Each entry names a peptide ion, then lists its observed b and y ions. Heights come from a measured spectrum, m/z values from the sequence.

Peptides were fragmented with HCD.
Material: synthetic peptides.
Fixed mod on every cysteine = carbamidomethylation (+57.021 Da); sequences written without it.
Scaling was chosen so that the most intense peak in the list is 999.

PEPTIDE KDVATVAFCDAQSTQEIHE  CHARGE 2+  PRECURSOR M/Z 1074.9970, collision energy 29
(1535.643,150)[y13] (1464.606,130)[y12] (1317.538,170)[y11] (1306.610,40)[b12] (1178.551,50)[b11] (1157.507,120)[y10] (1107.514,110)[b10] (1042.480,210)[y9] (1001.470,190)[b18++] (992.487,80)[b9]
(971.443,50)[y8] (843.384,180)[y7] (832.456,220)[b8] (756.352,140)[y6] (697.324,40)[b13++] (685.388,300)[b7] (655.305,100)[y5] (614.351,450)[b6] (527.246,100)[y4] (515.282,230)[b5]
(414.235,230)[b4] (398.203,180)[y3] (343.198,320)[b3] (285.119,999)[y2] (244.129,230)[b2] (148.060,30)[y1]

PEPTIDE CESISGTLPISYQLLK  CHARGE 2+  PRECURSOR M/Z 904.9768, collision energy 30
(1519.873,150)[y14] (1432.841,90)[y13] (1319.757,689)[y12] (1232.725,370)[y11] (1175.703,120)[y10] (1074.656,250)[y9] (961.572,999)[y8] (848.382,20)[b8] (751.435,220)[y6] (735.298,20)[b7]
(664.403,60)[y5] (577.229,50)[b5] (501.340,70)[y4] (490.197,50)[b4] (481.289,20)[y8++] (377.113,619)[b3] (373.281,60)[y3] (290.081,519)[b2] (260.197,60)[y2] (147.113,60)[y1]

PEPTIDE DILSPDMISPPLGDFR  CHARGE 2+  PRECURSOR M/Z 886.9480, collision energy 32
(1544.778,30)[y14] (1431.694,160)[y13] (1344.662,659)[y12] (1247.609,80)[y11] (1132.582,180)[y10] (1001.541,280)[y9] (888.457,939)[y8] (885.439,30)[b8] (801.425,999)[y7] (772.355,60)[b7]
(716.350,30)[y13++] (704.373,110)[y6] (672.834,100)[y12++] (607.320,20)[y5] (494.236,60)[y4] (429.234,200)[b4] (342.202,310)[b3] (322.187,569)[y2] (229.118,669)[b2] (175.119,100)[y1]

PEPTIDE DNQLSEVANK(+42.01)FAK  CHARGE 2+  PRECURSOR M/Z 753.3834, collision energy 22
(1359.654,60)[b12] (1288.617,20)[b11] (1276.690,10)[y11] (1148.631,340)[y10] (1141.548,70)[b10] (1035.547,999)[y9] (971.443,10)[b9] (948.515,260)[y8] (857.400,80)[b8] (819.472,270)[y7]
(786.363,110)[b7] (720.404,500)[y6] (687.294,80)[b6] (649.367,210)[y5] (638.848,160)[y11++] (558.252,100)[b5] (535.324,50)[y4] (471.220,360)[b4] (365.218,110)[y3] (358.136,450)[b3]
(230.077,50)[b2] (218.150,90)[y2] (147.113,80)[y1]

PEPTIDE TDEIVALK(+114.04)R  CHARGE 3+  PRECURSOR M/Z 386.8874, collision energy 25
(813.531,50)[y6] (700.446,440)[y5] (629.314,50)[b6] (601.378,999)[y4] (558.277,100)[b5] (530.341,539)[y3] (459.209,290)[b4] (417.257,440)[y2] (407.269,30)[y6++] (350.727,70)[y5++]
(346.124,490)[b3] (301.193,110)[y4++] (265.674,80)[y3++] (217.082,430)[b2] (209.132,10)[y2++] (175.119,130)[y1]

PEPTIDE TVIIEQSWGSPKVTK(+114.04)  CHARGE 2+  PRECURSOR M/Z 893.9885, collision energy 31
(1586.854,40)[y13] (1526.821,40)[b14] (1473.770,190)[y12] (1425.774,60)[b13] (1360.686,370)[y11] (1231.643,200)[y10] (1103.584,539)[y9] (1101.557,40)[b10] (1016.552,410)[y8] (830.473,659)[y7]
(793.930,70)[y13++] (773.452,260)[y6] (771.425,90)[b7] (737.388,40)[y12++] (686.420,799)[y5] (684.393,50)[b6] (680.846,30)[y11++] (589.367,60)[y4] (556.334,130)[b5] (461.272,120)[y3]
(427.292,190)[b4] (362.203,440)[y2] (314.207,999)[b3] (261.156,310)[y1] (201.123,909)[b2]

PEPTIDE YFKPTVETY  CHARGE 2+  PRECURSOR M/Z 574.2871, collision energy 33
(984.504,40)[y8] (966.493,100)[b8] (865.445,210)[b7] (837.435,250)[y7] (736.403,130)[b6] (709.340,90)[y6] (637.334,40)[b5] (492.755,150)[y8++] (483.750,70)[b8++] (433.226,40)[b7++]
(419.221,999)[y7++] (311.139,110)[b2] (283.129,480)[y2] (182.081,999)[y1]